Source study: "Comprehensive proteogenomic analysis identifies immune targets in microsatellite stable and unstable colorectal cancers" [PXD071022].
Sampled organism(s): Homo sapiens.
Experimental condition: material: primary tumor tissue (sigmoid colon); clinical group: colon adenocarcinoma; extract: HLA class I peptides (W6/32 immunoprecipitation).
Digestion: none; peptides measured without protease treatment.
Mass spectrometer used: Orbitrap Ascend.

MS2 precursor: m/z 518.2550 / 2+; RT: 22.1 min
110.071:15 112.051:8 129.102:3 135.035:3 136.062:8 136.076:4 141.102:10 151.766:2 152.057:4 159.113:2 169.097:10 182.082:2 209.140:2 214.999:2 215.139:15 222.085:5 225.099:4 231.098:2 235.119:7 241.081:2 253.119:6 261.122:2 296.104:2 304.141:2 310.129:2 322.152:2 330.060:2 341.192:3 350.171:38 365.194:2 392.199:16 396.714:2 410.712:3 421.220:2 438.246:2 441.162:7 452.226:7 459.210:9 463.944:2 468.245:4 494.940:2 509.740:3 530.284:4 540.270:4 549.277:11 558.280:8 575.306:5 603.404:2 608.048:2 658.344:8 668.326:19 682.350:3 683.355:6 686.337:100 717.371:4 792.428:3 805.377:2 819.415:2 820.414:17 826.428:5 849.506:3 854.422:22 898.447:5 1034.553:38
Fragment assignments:
- 110.071: H immonium
- 136.076: Y immonium
- 141.102: internal PA-CO
- 169.097: internal PA
- 182.082: y1+
- 225.099: internal SH
- 235.119: b2+
- 253.119: y2+
- 304.141: b3-H2O+
- 322.152: b3+
- 350.171: y3+
- 365.194: internal HVQ
- 392.199: b7++
- 421.220: internal PSHV
- 452.226: internal SHVQ
- 459.210: b4+
- 509.740: precursor-NH3++
- 530.284: a5+
- 540.270: b5-H2O+
- 549.277: internal PSHVQ
- 558.280: b5+
- 658.344: a6+
- 668.326: b6-H2O+
- 686.337: b6+
- 826.428: a8+
- 854.422: b8+
- 898.447: y8+
Interpretation: HPSHVQPAY - 0.99
Theoretical neutral mass: 1034.4934 Da; Error: +2.0 ppm; Share of listed intensity explained: 65%; Backbone bonds with an ion: 8 of 8; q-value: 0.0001; Organism: Homo sapiens; Observed mass: 1034.495 Da